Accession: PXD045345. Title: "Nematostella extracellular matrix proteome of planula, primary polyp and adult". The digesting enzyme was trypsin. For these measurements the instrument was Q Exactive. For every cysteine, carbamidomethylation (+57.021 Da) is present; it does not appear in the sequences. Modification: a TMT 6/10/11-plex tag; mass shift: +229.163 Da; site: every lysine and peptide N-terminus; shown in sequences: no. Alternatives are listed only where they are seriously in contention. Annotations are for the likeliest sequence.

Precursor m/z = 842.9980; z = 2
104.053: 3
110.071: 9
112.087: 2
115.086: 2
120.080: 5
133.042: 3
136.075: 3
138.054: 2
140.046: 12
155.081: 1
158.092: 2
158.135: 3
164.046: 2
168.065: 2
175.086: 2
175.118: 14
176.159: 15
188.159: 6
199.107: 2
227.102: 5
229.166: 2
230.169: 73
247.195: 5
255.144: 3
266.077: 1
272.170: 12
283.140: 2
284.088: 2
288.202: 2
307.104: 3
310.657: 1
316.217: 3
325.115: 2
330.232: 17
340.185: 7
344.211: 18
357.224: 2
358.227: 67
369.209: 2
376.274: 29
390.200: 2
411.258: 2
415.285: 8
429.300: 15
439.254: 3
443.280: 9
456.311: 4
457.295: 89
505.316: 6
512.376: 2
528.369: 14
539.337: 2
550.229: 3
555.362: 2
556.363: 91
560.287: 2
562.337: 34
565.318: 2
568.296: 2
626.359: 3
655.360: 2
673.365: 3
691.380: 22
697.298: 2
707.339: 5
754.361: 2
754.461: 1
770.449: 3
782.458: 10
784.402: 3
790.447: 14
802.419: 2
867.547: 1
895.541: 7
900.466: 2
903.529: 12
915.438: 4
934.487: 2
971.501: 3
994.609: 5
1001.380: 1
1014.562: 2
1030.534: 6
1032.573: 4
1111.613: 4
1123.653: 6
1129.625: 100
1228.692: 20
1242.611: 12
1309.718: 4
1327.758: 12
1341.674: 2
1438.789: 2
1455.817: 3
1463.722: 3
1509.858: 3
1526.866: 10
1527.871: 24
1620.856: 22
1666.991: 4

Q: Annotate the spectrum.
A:
mz,ion
376.274,y1
505.316,y2
562.337,y3
691.380,y4
790.447,y5
903.529,y6
1032.573,y7
1129.625,y8
565.318,y8++
1228.692,y9
1327.758,y10
358.227,b1
457.295,b2
556.363,b3
782.458,b5
895.541,b6
994.609,b7
1123.653,b8
1309.718,b10
673.365,y4-H2O
1014.562,y7-H2O
1111.613,y8-H2O
539.337,b3-NH3
330.232,a1
429.300,a2
528.369,a3
754.461,a5
867.547,a6
199.107,internal PE-CO
227.102,internal PE
340.185,internal PEL
439.254,internal VPEL
568.296,internal PELVE
230.169,tag ion

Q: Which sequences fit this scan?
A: QVVPELVEGEK (prob. 99%)

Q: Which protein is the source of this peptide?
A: BACK domain-containing protein (NEMVEDRAFT_v1g246842, A7SQW9), residues 109 to 119.

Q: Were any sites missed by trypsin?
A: There are none.

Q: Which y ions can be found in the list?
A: y1, y2, y3, y4, y5, y6, y7, y8, y9 and y10.

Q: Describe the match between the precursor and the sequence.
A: m/z calculated: 842.9979. Resulting error: +0.1 ppm.